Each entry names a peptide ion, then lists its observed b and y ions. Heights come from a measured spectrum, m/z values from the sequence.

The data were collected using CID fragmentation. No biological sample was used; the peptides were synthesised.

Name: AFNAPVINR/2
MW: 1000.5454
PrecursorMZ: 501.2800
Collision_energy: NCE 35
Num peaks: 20
175.1190 1 y1
219.1128 9 b2
251.1608 1 y4^2
289.1619 5 y2
299.6872 4 y5^2
333.1557 17 b3
335.2057 1 y6^2
392.2272 10 y7^2
402.2459 4 y3
404.1928 50 b4
465.7614 3 y8^2
501.2456 1 b5
501.3144 1 y4
598.3671 100 y5
600.3140 2 b6
669.4042 16 y6
713.3981 3 b7
783.4471 29 y7
827.4410 1 b8
930.5156 1 y8

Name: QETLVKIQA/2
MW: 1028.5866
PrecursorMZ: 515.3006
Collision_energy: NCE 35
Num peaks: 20
218.1135 5 y2
230.1499 2 y4^2
258.1085 9 b2
331.1976 6 y3
336.2262 1 y6^2
350.2054 2 b6^2
359.1561 3 b3
386.7500 5 y7^2
406.7475 2 b7^2
459.2926 100 y4
470.7767 29 b8^2
472.2402 3 b4
558.3610 39 y5
571.3086 8 b5
671.4450 9 y6
699.4036 1 b6
772.4927 23 y7
812.4876 5 b7
901.5353 1 y8
940.5462 1 b8

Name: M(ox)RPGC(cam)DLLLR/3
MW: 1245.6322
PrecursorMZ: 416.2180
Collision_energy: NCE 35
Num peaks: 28
152.5755 1 b2^2
175.1190 8 y1
201.1019 8 b3^2
201.1472 8 y3^2
257.6892 7 y4^2
288.2030 45 y2
304.1438 9 b2
309.6280 20 b5^2
315.2027 6 y5^2
367.1414 41 b6^2
395.2180 100 y6^2
401.1966 87 b3
401.2871 87 y3
423.6835 34 b7^2
423.7287 34 y7^2
458.2180 5 b4
472.2551 29 y8^2
480.2255 32 b8^2
514.3712 20 y4
536.7675 5 b9^2
550.3057 4 y9^2
618.2487 6 b5
629.3981 21 y5
733.2756 14 b6
789.4287 1 y6
846.3597 3 b7
846.4502 3 y7
959.4437 1 b8